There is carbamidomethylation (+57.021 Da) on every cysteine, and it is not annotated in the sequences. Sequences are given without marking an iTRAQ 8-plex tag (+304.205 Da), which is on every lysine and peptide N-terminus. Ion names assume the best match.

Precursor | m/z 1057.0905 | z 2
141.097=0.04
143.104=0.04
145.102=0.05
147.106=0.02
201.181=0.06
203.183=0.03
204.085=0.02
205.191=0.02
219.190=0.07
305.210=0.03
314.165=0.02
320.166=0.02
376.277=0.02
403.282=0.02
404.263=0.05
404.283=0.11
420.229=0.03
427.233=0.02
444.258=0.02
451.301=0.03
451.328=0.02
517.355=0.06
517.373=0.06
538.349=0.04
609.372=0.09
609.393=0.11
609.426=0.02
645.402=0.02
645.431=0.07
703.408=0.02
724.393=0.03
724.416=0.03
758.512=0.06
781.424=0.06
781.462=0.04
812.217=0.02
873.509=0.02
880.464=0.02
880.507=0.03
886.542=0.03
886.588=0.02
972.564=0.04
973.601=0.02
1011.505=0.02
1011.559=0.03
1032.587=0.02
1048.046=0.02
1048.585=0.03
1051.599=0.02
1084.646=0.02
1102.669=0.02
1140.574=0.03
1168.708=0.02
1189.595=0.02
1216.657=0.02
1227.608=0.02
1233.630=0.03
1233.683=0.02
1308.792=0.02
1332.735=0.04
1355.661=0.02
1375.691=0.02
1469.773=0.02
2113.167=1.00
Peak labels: 538.349 (y2 +SK), 609.393 (y3 +A), 724.416 (y4 +N(deam)), 781.424 (y5 +G), 880.507 (y6 +V), 1011.559 (y7 +M), 1140.574 (y8 +E), 1227.608 (y9 +S), 1355.661 (y10 +Q), 404.283 (b1 +V), 517.373 (b2 +I), 645.431 (b3 +Q), 758.512 (b4 +L), 973.601 (b6 +QS), 1233.683 (b8 +EM), 1332.735 (b9 +V), 1084.646 (b7-H2O), 1216.657 (b8-NH3), 1048.585 (parent-NH3++)
Peptide: VIQLQSEMVGN(deam)ASK
ID confidence: very high, 99%
Other possibilities: none in contention
Molecular formula: C77[13C]14H157N23[15N]2O29S | Intensity explained: 27% | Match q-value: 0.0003 | Observed mass: 2112.166 Da

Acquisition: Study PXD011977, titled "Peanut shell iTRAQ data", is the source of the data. The sample under study is from Arachis hypogaea. The sample: run type: fraction series; material: shell; extract: high-pH reversed-phase peptide fraction; itraq channels: mixed treatment conditions. Proteins were digested with trypsin. Instrument | TripleTOF 5600.